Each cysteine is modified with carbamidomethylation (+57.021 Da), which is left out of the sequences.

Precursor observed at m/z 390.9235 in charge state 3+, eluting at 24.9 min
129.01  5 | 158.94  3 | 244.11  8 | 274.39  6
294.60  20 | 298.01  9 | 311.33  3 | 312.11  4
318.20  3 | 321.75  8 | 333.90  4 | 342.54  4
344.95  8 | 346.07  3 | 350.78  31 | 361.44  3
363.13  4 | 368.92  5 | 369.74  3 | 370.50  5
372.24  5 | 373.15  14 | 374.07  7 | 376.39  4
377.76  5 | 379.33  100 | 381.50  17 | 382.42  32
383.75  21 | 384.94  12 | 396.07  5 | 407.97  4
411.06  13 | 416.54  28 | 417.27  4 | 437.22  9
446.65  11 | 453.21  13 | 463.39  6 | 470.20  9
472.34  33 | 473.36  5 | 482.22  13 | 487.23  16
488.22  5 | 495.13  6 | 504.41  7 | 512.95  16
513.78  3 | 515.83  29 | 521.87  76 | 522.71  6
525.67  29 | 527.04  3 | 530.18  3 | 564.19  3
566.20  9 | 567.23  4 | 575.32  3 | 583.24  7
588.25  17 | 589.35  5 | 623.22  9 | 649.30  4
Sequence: KVEILTALRK
Chance of being right: 99%
Theoretical neutral mass: 1169.7496 Da
Intensity explained: 29%
Backbone bonds with an ion: 5 of 9
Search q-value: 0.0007
From protein: Protein LZIC (Lzic, Q8K3C3)
Protein positions: 131-140
Species: Mus musculus
Measured neutral mass: 1169.749 Da
Fragment annotation:
129.01  5 (unknown) | 158.94  3 (unknown) | 244.11  8 (y4²⁺) | 274.39  6 (unknown)
294.60  20 (y5²⁺) | 298.01  9 (unknown) | 311.33  3 (unknown) | 312.11  4 (unknown)
318.20  3 (unknown) | 321.75  8 (unknown) | 333.90  4 (unknown) | 342.54  4 (unknown)
344.95  8 (unknown) | 346.07  3 (unknown) | 350.78  31 (unknown) | 361.44  3 (unknown)
363.13  4 (unknown) | 368.92  5 (unknown) | 369.74  3 (unknown) | 370.50  5 (unknown)
372.24  5 (unknown) | 373.15  14 (unknown) | 374.07  7 (unknown) | 376.39  4 (unknown)
377.76  5 (unknown) | 379.33  100 (unknown) | 381.50  17 (unknown) | 382.42  32 (unknown)
383.75  21 (unknown) | 384.94  12 (unknown) | 396.07  5 (unknown) | 407.97  4 (unknown)
411.06  13 (unknown) | 416.54  28 (unknown) | 417.27  4 (unknown) | 437.22  9 (unknown)
446.65  11 (unknown) | 453.21  13 (b4-NH3) | 463.39  6 (unknown) | 470.20  9 (b4)
472.34  33 (y8²⁺) | 473.36  5 (unknown) | 482.22  13 (unknown) | 487.23  16 (y4)
488.22  5 (y4 M+1) | 495.13  6 (unknown) | 504.41  7 (unknown) | 512.95  16 (b9²⁺ or y9-H2O²⁺)
513.78  3 (unknown) | 515.83  29 (unknown) | 521.87  76 (y9²⁺) | 522.71  6 (unknown)
525.67  29 (unknown) | 527.04  3 (unknown) | 530.18  3 (unknown) | 564.19  3 (unknown)
566.20  9 (unknown) | 567.23  4 (unknown) | 575.32  3 (unknown) | 583.24  7 (b5)
588.25  17 (y5) | 589.35  5 (y5 M+1) | 623.22  9 (unknown) | 649.30  4 (unknown)

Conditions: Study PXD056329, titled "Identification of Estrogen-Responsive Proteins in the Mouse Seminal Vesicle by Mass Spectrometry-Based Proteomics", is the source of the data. The sample was prepared from Mus musculus. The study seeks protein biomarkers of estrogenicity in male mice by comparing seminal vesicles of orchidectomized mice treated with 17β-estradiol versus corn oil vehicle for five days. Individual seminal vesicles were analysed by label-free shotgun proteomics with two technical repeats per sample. Experimental condition: strain: CD-1; material: seminal vesicle; health: orchidectomized; treatment: vehicle (corn oil); time: 5 days daily injection, 24 h after last dose. Cleaved with trypsin. Run on LTQ Orbitrap Velos. Expect fragment mass errors of up to 0.5 m/z.